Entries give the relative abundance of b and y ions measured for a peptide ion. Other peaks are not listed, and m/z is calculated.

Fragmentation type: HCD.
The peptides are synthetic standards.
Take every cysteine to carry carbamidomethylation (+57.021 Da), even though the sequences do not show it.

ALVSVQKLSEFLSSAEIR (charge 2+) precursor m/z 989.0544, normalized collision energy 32
add_peak(175.119, 13) [y1]
add_peak(185.128, 33) [b2]
add_peak(284.197, 19) [b3]
add_peak(288.203, 27) [y2]
add_peak(371.229, 26) [b4]
add_peak(417.246, 4) [y3]
add_peak(470.297, 7) [b5]
add_peak(488.283, 4) [y4]
add_peak(575.315, 6) [y5]
add_peak(598.356, 5) [b6]
add_peak(662.347, 23) [y6]
add_peak(690.380, 9) [y12^2]
add_peak(726.451, 4) [b7]
add_peak(745.417, 8) [b14^2]
add_peak(754.409, 4) [y13^2]
add_peak(775.431, 17) [y7]
add_peak(803.944, 3) [y14^2]
add_peak(839.535, 17) [b8]
add_peak(847.460, 10) [y15^2]
add_peak(896.994, 11) [y16^2]
add_peak(922.499, 31) [y8]
add_peak(926.567, 3) [b9]
add_peak(1051.542, 23) [y9]
add_peak(1055.609, 2) [b10]
add_peak(1138.574, 100) [y10]
add_peak(1202.678, 2) [b11]
add_peak(1251.658, 99) [y11]
add_peak(1315.762, 5) [b12]
add_peak(1379.753, 56) [y12]
add_peak(1489.826, 7) [b14]
add_peak(1507.812, 45) [y13]
add_peak(1606.880, 8) [y14]
add_peak(1693.912, 16) [y15]
add_peak(1792.980, 3) [y16]

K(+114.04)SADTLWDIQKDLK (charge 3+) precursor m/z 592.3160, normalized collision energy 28
add_peak(147.113, 17) [y1]
add_peak(260.197, 100) [y2]
add_peak(330.177, 7) [b2]
add_peak(372.734, 7) [y6^2]
add_peak(375.224, 6) [y3]
add_peak(401.214, 5) [b3]
add_peak(430.248, 6) [y7^2]
add_peak(503.319, 11) [y4]
add_peak(516.241, 11) [b4]
add_peak(523.287, 22) [y8^2]
add_peak(617.289, 24) [b5]
add_peak(630.353, 14) [y10^2]
add_peak(631.377, 23) [y5]
add_peak(687.867, 6) [y11^2]
add_peak(723.385, 31) [y12^2]
add_peak(730.373, 68) [b6]
add_peak(744.461, 14) [y6]
add_peak(758.376, 95) [b12^2]
add_peak(766.901, 46) [y13^2]
add_peak(814.918, 8) [b13^2]
add_peak(859.488, 52) [y7]
add_peak(916.452, 6) [b7]
add_peak(1031.479, 16) [b8]
add_peak(1045.568, 29) [y8]
add_peak(1144.563, 8) [b9]

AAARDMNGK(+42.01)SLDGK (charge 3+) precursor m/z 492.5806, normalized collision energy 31
add_peak(143.081, 12) [b2]
add_peak(147.113, 20) [y1]
add_peak(204.134, 60) [y2]
add_peak(319.161, 44) [y3]
add_peak(394.179, 3) [b8^2]
add_peak(432.245, 23) [y4]
add_peak(485.247, 9) [b5]
add_peak(519.277, 100) [y5]
add_peak(616.287, 12) [b6]
add_peak(631.812, 4) [y11^2]
add_peak(667.330, 39) [y12^2]
add_peak(689.383, 13) [y6]
add_peak(702.849, 26) [y13^2]
add_peak(730.330, 19) [b7]
add_peak(746.404, 21) [y7]
add_peak(787.352, 45) [b8]
add_peak(860.447, 3) [y8]
add_peak(957.457, 3) [b9]

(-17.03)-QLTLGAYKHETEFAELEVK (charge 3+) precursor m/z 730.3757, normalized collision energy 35
add_peak(147.113, 66) [y1]
add_peak(225.123, 24) [b2]
add_peak(246.181, 93) [y2]
add_peak(326.171, 100) [b3]
add_peak(375.224, 21) [y3]
add_peak(439.255, 23) [b4]
add_peak(488.308, 33) [y4]
add_peak(496.277, 45) [b5]
add_peak(498.269, 10) [b9^2]
add_peak(562.790, 9) [b10^2]
add_peak(567.314, 17) [b6]
add_peak(613.314, 8) [b11^2]
add_peak(617.350, 17) [y5]
add_peak(666.328, 30) [y11^2]
add_peak(677.836, 7) [b12^2]
add_peak(688.388, 26) [y6]
add_peak(730.377, 42) [b7]
add_peak(751.370, 5) [b13^2]
add_peak(786.888, 5) [b14^2]
add_peak(811.907, 10) [y13^2]
add_peak(835.456, 24) [y7]
add_peak(847.425, 7) [y14^2]
add_peak(851.410, 12) [b15^2]
add_peak(875.936, 54) [y15^2]
add_peak(907.952, 2) [b16^2]
add_peak(932.478, 11) [y16^2]
add_peak(964.499, 13) [y8]
add_peak(983.002, 5) [y17^2]
add_peak(1065.546, 23) [y9]
add_peak(1124.573, 3) [b10]
add_peak(1194.589, 18) [y10]
add_peak(1331.648, 28) [y11]
add_peak(1354.664, 2) [b12]
add_peak(1459.743, 2) [y12]

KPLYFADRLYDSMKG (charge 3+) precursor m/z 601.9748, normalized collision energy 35
add_peak(204.134, 100) [y2]
add_peak(226.155, 25) [b2]
add_peak(335.175, 12) [y3]
add_peak(339.239, 12) [b3]
add_peak(422.207, 25) [y4]
add_peak(485.245, 4) [y8^2]
add_peak(496.272, 4) [b8^2]
add_peak(502.302, 8) [b4]
add_peak(537.234, 8) [y5]
add_peak(634.345, 4) [b10^2]
add_peak(651.811, 12) [y11^2]
add_peak(691.859, 25) [b11^2]
add_peak(720.408, 4) [b6]
add_peak(733.343, 29) [y12^2]
add_peak(735.375, 38) [b12^2]
add_peak(789.885, 12) [y13^2]
add_peak(800.895, 12) [b13^2]
add_peak(838.411, 33) [y14^2]
add_peak(969.482, 8) [y8]
add_peak(1155.546, 4) [y10]
add_peak(1302.615, 8) [y11]

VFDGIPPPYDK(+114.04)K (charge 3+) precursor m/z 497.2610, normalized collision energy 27
add_peak(147.113, 2) [y1]
add_peak(247.144, 8) [b2]
add_peak(252.642, 1) [y3^2]
add_peak(362.171, 4) [b3]
add_peak(382.701, 8) [y5^2]
add_peak(389.251, 4) [y2]
add_peak(419.193, 11) [b4]
add_peak(431.227, 30) [y6^2]
add_peak(479.753, 100) [y7^2]
add_peak(504.278, 18) [y3]
add_peak(532.277, 21) [b5]
add_peak(629.329, 9) [b6]
add_peak(667.341, 9) [y4]
add_peak(672.335, 2) [b11^2]
add_peak(726.382, 1) [b7]
add_peak(764.394, 46) [y5]
add_peak(861.446, 22) [y6]
add_peak(958.499, 15) [y7]

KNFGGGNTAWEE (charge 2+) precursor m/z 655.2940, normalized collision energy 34
add_peak(148.060, 100) [y1]
add_peak(277.103, 30) [y2]
add_peak(388.688, 10) [b8^2]
add_peak(390.214, 4) [b3]
add_peak(447.235, 4) [b4]
add_peak(463.182, 14) [y3]
add_peak(504.257, 4) [b5]
add_peak(517.246, 6) [b10^2]
add_peak(534.219, 2) [y4]
add_peak(561.278, 4) [b6]
add_peak(675.321, 14) [b7]
add_peak(776.369, 18) [b8]
add_peak(847.406, 68) [b9]
add_peak(1033.485, 28) [b10]
add_peak(1162.528, 4) [b11]

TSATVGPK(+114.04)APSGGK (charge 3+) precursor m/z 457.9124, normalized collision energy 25
add_peak(147.113, 3) [y1]
add_peak(189.087, 25) [b2]
add_peak(204.134, 3) [y2]
add_peak(223.124, 15) [y5^2]
add_peak(258.642, 2) [y6^2]
add_peak(260.124, 7) [b3]
add_peak(261.156, 4) [y3]
add_peak(348.188, 5) [y4]
add_peak(361.172, 7) [b4]
add_peak(428.238, 58) [y8^2]
add_peak(428.730, 18) [b8^2]
add_peak(445.241, 62) [y5]
add_peak(456.749, 100) [y9^2]
add_peak(460.240, 6) [b5]
add_peak(506.283, 30) [y10^2]
add_peak(516.278, 36) [y6]
add_peak(556.807, 19) [y11^2]
add_peak(592.325, 49) [y12^2]
add_peak(614.314, 3) [b7]
add_peak(635.841, 32) [y13^2]
add_peak(758.416, 8) [y7]
add_peak(855.468, 17) [y8]
add_peak(856.452, 6) [b8]
add_peak(912.490, 35) [y9]
add_peak(927.489, 3) [b9]
add_peak(1011.558, 3) [y10]

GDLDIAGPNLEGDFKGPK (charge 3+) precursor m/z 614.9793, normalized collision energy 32
add_peak(147.113, 2) [y1]
add_peak(173.056, 16) [b2]
add_peak(244.166, 15) [y2]
add_peak(286.140, 27) [b3]
add_peak(301.187, 28) [y3]
add_peak(401.167, 54) [b4]
add_peak(429.282, 6) [y4]
add_peak(495.766, 2) [y9^2]
add_peak(514.251, 13) [b5]
add_peak(552.788, 6) [y10^2]
add_peak(576.350, 17) [y5]
add_peak(585.288, 4) [b6]
add_peak(601.314, 74) [y11^2]
add_peak(629.825, 100) [y12^2]
add_peak(642.309, 1) [b7]
add_peak(665.344, 92) [y13^2]
add_peak(691.377, 6) [y6]
add_peak(721.886, 26) [y14^2]
add_peak(748.399, 58) [y7]
add_peak(779.399, 24) [y15^2]
add_peak(835.941, 4) [y16^2]
add_peak(877.441, 75) [y8]
add_peak(990.525, 31) [y9]
add_peak(1104.568, 13) [y10]
add_peak(1201.621, 9) [y11]
add_peak(1258.643, 11) [y12]
add_peak(1329.680, 5) [y13]

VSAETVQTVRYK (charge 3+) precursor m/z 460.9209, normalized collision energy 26
add_peak(147.113, 17) [y1]
add_peak(187.108, 15) [b2]
add_peak(447.264, 7) [y7^2]
add_peak(466.277, 2) [y3]
add_peak(497.788, 12) [y8^2]
add_peak(562.309, 15) [y9^2]
add_peak(597.828, 59) [y10^2]
add_peak(641.344, 100) [y11^2]
add_peak(666.393, 7) [y5]
add_peak(794.452, 12) [y6]
add_peak(893.520, 2) [y7]
add_peak(994.568, 2) [y8]

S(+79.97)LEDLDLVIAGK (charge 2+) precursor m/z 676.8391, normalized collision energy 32
add_peak(147.113, 33) [y1]
add_peak(204.134, 39) [y2]
add_peak(275.171, 71) [y3]
add_peak(281.090, 10) [b2]
add_peak(388.255, 61) [y4]
add_peak(410.132, 11) [b3]
add_peak(487.324, 25) [y5]
add_peak(593.340, 6) [y11^2]
add_peak(600.408, 27) [y6]
add_peak(715.435, 75) [y7]
add_peak(828.519, 42) [y8]
add_peak(943.546, 100) [y9]
add_peak(1072.589, 52) [y10]

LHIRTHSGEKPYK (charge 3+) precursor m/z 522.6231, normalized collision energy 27
add_peak(147.113, 7) [y1]
add_peak(251.150, 34) [b2]
add_peak(311.195, 2) [b5^2]
add_peak(364.234, 5) [b3]
add_peak(379.725, 13) [b6^2]
add_peak(404.714, 5) [y7^2]
add_peak(407.229, 8) [y3]
add_peak(423.241, 8) [b7^2]
add_peak(473.243, 2) [y8^2]
add_peak(516.273, 5) [b9^2]
add_peak(535.324, 2) [y4]
add_peak(580.320, 13) [b10^2]
add_peak(601.817, 11) [y10^2]
add_peak(628.847, 3) [b11^2]
add_peak(658.359, 100) [y11^2]
add_peak(710.378, 21) [b12^2]
add_peak(721.388, 5) [y6]
add_peak(726.889, 15) [y12^2]
add_peak(758.442, 5) [b6]
add_peak(808.420, 13) [y7]

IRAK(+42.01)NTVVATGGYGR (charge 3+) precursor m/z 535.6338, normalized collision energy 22
add_peak(232.140, 1) [y2]
add_peak(305.651, 17) [y6^2]
add_peak(313.193, 1) [b5^2]
add_peak(341.169, 8) [y7^2]
add_peak(363.716, 36) [b6^2]
add_peak(390.704, 13) [y8^2]
add_peak(395.204, 4) [y3]
add_peak(413.251, 54) [b7^2]
add_peak(452.225, 23) [y4]
add_peak(462.785, 49) [b8^2]
add_peak(498.303, 30) [b9^2]
add_peak(509.247, 85) [y5]
add_peak(511.335, 4) [b4]
add_peak(548.827, 23) [b10^2]
add_peak(610.294, 77) [y6]
add_peak(625.378, 6) [b5]
add_peak(681.331, 86) [y7]
add_peak(726.426, 32) [b6]
add_peak(780.400, 100) [y8]
add_peak(825.494, 73) [b7]
add_peak(879.468, 3) [y9]
add_peak(924.562, 22) [b8]
add_peak(995.600, 13) [b9]

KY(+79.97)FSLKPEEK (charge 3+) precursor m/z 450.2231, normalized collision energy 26
add_peak(147.113, 14) [y1]
add_peak(251.629, 23) [y4^2]
add_peak(276.155, 30) [y2]
add_peak(315.676, 6) [y5^2]
add_peak(372.132, 5) [b2]
add_peak(372.219, 2) [y6^2]
add_peak(405.198, 3) [y3]
add_peak(415.735, 2) [y7^2]
add_peak(424.209, 1) [b6^2]
add_peak(472.736, 3) [b7^2]
add_peak(489.269, 3) [y8^2]
add_peak(502.251, 100) [y4]
add_peak(519.200, 6) [b3]
add_peak(537.257, 29) [b8^2]
add_peak(601.778, 17) [b9^2]
add_peak(606.232, 14) [b4]
add_peak(610.784, 25) [y9^2]
add_peak(630.346, 10) [y5]
add_peak(719.316, 46) [b5]
add_peak(743.430, 1) [y6]
add_peak(847.411, 10) [b6]